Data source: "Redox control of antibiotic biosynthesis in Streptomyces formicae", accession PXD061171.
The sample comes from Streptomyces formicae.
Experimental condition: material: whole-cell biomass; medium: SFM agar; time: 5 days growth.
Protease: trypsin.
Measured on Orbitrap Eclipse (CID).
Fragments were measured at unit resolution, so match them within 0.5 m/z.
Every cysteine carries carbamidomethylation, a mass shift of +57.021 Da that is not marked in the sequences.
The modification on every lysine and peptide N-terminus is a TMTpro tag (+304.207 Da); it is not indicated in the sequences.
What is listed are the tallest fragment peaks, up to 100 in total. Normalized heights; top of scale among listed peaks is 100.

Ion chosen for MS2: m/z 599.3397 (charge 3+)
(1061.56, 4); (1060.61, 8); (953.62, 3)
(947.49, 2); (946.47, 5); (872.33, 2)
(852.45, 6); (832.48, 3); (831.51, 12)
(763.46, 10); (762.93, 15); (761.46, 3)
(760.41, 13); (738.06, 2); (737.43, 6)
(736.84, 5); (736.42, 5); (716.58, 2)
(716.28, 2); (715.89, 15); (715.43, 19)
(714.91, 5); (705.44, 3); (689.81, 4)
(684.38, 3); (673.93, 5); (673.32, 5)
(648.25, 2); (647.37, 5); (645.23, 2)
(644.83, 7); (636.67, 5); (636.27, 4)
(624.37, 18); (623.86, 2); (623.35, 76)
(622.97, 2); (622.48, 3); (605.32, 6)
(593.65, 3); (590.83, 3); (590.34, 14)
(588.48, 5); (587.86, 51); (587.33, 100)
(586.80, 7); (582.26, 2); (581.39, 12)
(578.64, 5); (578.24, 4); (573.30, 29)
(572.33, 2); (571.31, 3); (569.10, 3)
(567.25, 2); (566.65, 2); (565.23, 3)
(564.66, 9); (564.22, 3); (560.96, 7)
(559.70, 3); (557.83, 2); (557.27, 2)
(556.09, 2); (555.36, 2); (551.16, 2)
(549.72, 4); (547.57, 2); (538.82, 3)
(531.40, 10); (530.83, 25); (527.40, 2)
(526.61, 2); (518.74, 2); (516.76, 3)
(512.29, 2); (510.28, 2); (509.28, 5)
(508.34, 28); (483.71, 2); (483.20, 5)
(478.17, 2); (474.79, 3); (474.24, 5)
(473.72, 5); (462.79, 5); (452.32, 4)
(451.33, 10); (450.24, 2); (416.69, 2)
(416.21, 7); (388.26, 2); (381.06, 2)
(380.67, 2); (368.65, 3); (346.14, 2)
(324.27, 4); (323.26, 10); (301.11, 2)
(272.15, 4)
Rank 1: LNDIADNIN(deam)GK
Posterior probability: 99%
Elemental formula: C65[13C]14H132N16[15N]4O26 | Theoretical neutral mass: 1794.9973 Da | Explained intensity: 43% | Bond coverage: 9 of 10 | Measured neutral mass: 1794.997 Da | Stretches of unproven order: N2-D3
Identified fragments: 451.33: y1, 452.32: y1+i, 508.34: y2, 509.28: y2+i, 530.83: b7²⁺, 587.33: b8²⁺, 605.32: y3-H2O, 623.35: y3, 647.37: b3, 648.25: b3+i, 689.81: y10²⁺, 736.42: y4, 760.41: b4, 761.46: b4+i, 831.51: b5, 832.48: b5+i, 946.47: b6, 947.49: b6+i, 1060.61: b7, 1061.56: b7+i